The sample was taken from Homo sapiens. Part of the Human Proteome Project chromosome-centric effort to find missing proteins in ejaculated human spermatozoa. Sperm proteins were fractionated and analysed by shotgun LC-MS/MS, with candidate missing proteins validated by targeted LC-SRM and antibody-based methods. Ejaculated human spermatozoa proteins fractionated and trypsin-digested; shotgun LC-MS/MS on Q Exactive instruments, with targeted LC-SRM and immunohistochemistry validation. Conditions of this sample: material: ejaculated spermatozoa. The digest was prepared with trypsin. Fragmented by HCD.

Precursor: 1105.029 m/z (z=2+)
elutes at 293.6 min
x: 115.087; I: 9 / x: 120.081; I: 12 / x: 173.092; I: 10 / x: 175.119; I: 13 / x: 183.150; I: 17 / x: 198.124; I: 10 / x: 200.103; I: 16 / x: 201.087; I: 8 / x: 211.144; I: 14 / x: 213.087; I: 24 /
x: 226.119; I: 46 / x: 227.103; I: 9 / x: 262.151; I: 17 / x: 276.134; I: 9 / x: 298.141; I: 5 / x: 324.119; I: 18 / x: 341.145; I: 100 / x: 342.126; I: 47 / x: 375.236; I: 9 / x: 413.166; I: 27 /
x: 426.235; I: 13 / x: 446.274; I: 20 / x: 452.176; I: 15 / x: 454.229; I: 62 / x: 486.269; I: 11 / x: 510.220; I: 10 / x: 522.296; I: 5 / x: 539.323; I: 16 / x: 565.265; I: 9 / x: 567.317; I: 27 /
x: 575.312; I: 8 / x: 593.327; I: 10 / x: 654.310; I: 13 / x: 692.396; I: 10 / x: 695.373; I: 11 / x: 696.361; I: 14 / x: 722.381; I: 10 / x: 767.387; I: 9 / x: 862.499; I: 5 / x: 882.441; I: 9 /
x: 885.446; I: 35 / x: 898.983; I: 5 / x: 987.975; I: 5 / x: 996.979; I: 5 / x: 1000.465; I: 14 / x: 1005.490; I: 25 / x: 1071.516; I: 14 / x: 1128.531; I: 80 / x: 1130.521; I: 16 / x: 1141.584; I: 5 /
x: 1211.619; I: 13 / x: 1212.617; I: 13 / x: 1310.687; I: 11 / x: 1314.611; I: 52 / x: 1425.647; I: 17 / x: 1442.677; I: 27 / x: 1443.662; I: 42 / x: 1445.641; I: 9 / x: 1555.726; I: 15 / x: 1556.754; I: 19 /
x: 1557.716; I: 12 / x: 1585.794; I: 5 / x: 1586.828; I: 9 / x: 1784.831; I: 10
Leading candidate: AQPQ[+0.9840]DLIQWGADYFEALSR
Confidence: toss-up
Runners-up: AQ[+0.9840]PQDLIQWGADYFEALSR [long shot]; AQPQDLIQ[+0.9840]WGADYFEALSR [long shot]
Precursor neutral mass: 2208.043 Da
Explained peaks under the best match:
175.119: y1
262.151: y2
375.236: y3
446.274: y4
575.312: y5
722.381: y6
885.446: y7
1000.465: y8
1071.516: y9
1128.531: y10
1314.611: y11
1442.677: y12
1555.726: y13
1005.490: y17++
200.103: b2
654.310: b6
767.387: b7
1425.647: y12-NH3
996.979: y17-NH3++
120.081: Imm-F